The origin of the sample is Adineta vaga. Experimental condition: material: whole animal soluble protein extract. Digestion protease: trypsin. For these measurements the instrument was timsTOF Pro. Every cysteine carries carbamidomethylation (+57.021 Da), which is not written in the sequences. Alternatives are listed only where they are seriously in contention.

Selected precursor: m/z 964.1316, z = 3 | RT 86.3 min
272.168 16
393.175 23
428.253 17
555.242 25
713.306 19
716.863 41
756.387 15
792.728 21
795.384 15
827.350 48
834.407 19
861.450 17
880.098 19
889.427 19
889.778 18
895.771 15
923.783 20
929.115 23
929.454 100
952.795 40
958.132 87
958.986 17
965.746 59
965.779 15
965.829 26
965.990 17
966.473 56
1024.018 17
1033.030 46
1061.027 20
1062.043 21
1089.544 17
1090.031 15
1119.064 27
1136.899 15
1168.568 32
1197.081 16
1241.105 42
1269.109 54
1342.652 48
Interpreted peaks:
ion	m/z
y6	555.242
y8 +GT	713.306
y10 +GG	827.350
b4	428.253
b13^2	716.863
b17^2	958.986
b19^2 +FG	1061.027
b20^2 +G	1089.544
b22^2 +GT	1168.568
b23^2 +G	1197.081
b25^2 +SG	1269.109
b26^2 +F	1342.652
y4-H2O	393.175
b18-NH3^2	1024.018
precursor-H2O^3	958.132
Suggested sequence: KLADQCTGLQGFLIFHSFGGGTGSGFTS
Reliability: 0.90
Runners-up: none found
Modifications: only the fixed ones | Formula: C129H192N34O40S | Measured neutral mass: 2889.373 Da | Termini: one end was not made by the enzyme | Stretches of unproven order: K1-D4, Q5-L13, I14-S17, G21-T22, S24-G25, T27-S28